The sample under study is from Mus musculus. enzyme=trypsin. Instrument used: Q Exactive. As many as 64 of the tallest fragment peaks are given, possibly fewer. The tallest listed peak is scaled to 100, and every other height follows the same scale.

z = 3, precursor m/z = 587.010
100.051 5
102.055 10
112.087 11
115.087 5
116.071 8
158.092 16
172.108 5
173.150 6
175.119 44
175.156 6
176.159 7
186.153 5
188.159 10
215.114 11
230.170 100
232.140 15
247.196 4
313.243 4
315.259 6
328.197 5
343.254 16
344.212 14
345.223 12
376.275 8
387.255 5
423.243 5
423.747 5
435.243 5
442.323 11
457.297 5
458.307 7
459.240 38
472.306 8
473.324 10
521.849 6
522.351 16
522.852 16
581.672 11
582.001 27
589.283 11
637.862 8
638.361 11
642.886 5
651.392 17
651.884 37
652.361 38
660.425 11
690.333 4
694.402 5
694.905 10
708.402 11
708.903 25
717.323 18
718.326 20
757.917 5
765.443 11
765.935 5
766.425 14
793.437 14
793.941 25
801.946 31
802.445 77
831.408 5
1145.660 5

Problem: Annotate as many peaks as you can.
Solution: {"E immonium": 102.055, "R-NH3 immonium": 112.087, "y1-NH3": 158.092, "y1": 175.119, "y2-NH3": 215.114, "intact tag": 230.170, "y2": 232.140, "y3-NH3": 328.197, "b1": 344.212, "y3": 345.223, "y4": 458.307, "b2": 459.240, "y7^2": 521.849, "y10^2": 708.402, "b4": 717.323}

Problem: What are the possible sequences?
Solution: (+229.16)-NDEELNK(+229.16)LLGR
P(correct): 0.99
Other candidates: none close

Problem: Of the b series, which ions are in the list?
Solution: b1, b2 and b4.

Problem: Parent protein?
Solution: Histone H2A type 1-B (H2ac4, C0HKE1), residues 90 to 100 (not unique: other genes encoding it, 6).